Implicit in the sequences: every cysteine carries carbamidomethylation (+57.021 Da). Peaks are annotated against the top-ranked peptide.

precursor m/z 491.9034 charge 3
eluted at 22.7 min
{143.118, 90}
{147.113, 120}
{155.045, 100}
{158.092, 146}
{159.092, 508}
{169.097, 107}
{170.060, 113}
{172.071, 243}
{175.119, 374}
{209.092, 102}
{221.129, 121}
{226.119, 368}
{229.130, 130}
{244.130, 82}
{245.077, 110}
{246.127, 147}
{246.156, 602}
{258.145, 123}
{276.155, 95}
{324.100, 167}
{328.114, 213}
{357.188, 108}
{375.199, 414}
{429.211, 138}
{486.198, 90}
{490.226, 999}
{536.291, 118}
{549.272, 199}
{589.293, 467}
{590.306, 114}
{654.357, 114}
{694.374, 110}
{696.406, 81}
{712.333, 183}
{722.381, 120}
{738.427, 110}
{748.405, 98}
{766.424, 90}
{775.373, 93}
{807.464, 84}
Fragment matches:
mz,ion
158.092,y1-NH3
159.092,Imm-W
175.119,y1
226.119,b2-H2O
229.130,y2-NH3
244.130,b2
245.077,int. DE
246.156,y2
328.114,int. PDD
357.188,y3-H2O
375.199,y3
490.226,y4
589.293,y5
775.373,y6
Call: DKKPDDWVDEAR - 0.99
PTMs: none
Molecular formula: C63H96N18O23
Protein's organism: Madurella mycetomatis
Precursor neutral mass: 1472.688 Da

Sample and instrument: Taxonomy: Madurella mycetomatis. Experimental condition: strain: MM55; material: mycelia; treatment: iron limitation; time: 7 days; medium: iron-deplete yeast nitrogen base with glucose and glutamine, pH 6.5; extract: SDS lysate, FASP tryptic digest. Digest: trypsin. Note that the data were acquired on Q Exactive with HCD fragmentation.